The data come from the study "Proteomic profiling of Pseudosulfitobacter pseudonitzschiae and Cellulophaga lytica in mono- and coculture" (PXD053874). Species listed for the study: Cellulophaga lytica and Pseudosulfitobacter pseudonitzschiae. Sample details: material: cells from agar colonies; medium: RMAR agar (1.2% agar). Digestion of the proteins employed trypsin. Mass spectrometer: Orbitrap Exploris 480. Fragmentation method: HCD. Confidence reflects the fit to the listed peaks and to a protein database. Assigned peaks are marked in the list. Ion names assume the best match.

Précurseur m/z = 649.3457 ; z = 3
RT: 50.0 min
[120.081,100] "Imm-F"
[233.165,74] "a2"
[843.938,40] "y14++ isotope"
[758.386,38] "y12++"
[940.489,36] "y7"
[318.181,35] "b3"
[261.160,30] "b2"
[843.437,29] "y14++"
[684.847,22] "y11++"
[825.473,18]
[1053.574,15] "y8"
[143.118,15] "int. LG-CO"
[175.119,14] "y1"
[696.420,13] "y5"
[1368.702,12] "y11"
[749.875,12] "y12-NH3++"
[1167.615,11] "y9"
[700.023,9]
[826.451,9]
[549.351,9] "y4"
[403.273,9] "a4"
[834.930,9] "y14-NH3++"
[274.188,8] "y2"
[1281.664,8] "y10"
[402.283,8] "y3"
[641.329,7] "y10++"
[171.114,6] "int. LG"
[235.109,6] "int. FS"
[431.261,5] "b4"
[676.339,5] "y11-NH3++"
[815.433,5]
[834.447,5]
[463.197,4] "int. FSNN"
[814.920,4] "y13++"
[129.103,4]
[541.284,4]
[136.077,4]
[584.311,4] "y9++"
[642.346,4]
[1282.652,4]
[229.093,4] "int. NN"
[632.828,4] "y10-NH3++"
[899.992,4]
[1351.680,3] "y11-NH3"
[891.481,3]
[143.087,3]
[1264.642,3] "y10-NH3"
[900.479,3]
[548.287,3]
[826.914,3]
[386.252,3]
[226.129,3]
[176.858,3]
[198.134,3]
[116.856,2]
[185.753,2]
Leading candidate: FLGIFSNNLDEFFKVR
Assignment confidence: near certain
Alternative assignments: n/a
Molecular formula: C93H136N22O24
Calculated mass: 1945.0098 Da
Matched intensity: 86%
Bonds covered: 13 of 15
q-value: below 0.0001
Precursor neutral mass: 1945.015 Da
Residues whose order the peaks leave open: F1-L2, D10-E11